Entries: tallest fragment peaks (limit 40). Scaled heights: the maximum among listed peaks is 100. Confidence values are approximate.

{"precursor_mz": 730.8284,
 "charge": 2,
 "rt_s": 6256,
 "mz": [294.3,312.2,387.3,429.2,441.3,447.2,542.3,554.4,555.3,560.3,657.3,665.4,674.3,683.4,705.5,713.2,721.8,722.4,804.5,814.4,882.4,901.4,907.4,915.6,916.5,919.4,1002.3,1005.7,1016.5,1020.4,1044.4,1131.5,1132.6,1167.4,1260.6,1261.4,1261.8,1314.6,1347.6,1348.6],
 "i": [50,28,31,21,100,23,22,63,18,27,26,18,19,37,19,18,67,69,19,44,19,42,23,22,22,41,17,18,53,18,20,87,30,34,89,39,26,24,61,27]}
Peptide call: ISEDDSMELFFK (0.99)
Modifications: none
Elemental formula: C65H97N13O23S
Calculated mass: 1459.6541 Da
Mass error: -8.1 ppm
Share of listed intensity explained: 71%
Source protein: Proteasome subunit beta (AB1Y20_021105, A0AB34JJ72)
Position in protein: 242-253
Measured neutral mass: 1459.642 Da
Assigned peaks: 294.3 is y(2), 441.3 is y(3), 554.4 is y(4), 683.4 is y(5), 814.4 is y(6), 901.4 is y(7), 1016.5 is y(8), 1131.5 is y(9), 1260.6 is y(10), 1347.6 is y(11), 674.3 is y(11)^2+, 560.3 is b(5), 907.4 is b(8), 1020.4 is b(9), 1167.4 is b(10), 1314.6 is b(11), 312.2 is b(3)-H2O, 542.3 is b(5)-H2O, 665.4 is y(5)-H2O or y(11)-H2O^2+, 721.8 is p-H2O^2+, 555.3 is y(4) iso1, 1132.6 is y(9) iso1, 1261.4 is y(10) iso1, 1348.6 is y(11) iso1

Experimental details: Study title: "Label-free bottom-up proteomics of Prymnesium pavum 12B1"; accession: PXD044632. Source organism: Prymnesium parvum. Sample details: strain: 12B1; material: lyophilized cell pellet; extract: tryptic peptides (urea/SDS lysate). Digestion protease: trypsin. Peptides were fragmented with CID and the spectra were recorded on Orbitrap Fusion. Fragment tolerance: 0.5 m/z.